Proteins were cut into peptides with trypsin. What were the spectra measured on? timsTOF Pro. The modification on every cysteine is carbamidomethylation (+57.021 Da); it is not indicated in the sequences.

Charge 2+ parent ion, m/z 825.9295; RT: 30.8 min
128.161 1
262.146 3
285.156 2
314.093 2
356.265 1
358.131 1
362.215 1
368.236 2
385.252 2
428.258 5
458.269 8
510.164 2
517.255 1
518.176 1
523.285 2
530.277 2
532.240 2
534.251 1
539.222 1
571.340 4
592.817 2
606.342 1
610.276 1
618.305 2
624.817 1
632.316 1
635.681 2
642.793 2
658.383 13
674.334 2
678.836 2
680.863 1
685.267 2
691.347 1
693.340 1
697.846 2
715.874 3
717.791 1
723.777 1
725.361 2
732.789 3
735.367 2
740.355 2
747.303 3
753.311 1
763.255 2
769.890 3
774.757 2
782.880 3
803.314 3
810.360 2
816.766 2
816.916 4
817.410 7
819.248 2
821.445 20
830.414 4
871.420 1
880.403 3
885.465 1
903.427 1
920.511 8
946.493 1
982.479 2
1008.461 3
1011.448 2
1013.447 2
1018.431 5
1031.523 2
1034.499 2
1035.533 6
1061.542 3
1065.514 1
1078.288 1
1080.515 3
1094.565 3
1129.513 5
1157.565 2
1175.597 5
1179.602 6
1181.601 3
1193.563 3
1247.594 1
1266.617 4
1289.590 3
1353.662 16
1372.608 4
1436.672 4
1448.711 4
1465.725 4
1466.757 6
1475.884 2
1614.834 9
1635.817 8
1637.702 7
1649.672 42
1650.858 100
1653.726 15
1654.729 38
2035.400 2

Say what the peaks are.
ion	m/z
y(2)	262.146
y(4)	458.269
y(6)	658.383
y(7)	821.445
y(8)	920.511
y(9)	1035.533
y(11)	1179.602
y(12)	1266.617
y(13)	1353.662
y(14)	1466.757
b(4)	385.252
b(9)	830.414
b(11)	1080.515
y(12)-18^2	624.817
y(14)-18	1448.711
y(14)-17^2	725.361
b(12)-18	1175.597
p-18^2	816.916
p-17^2	817.410
p	1650.858

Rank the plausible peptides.
IALSSSGDVYSLPVSR - secure

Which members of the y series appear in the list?
y2, y4, y6, y7, y8, y9, y11, y12, y13 and y14.

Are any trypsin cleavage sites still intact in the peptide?
None were missed.

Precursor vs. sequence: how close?
Since the calculated m/z is 825.9385, the error works out to -10.9 ppm.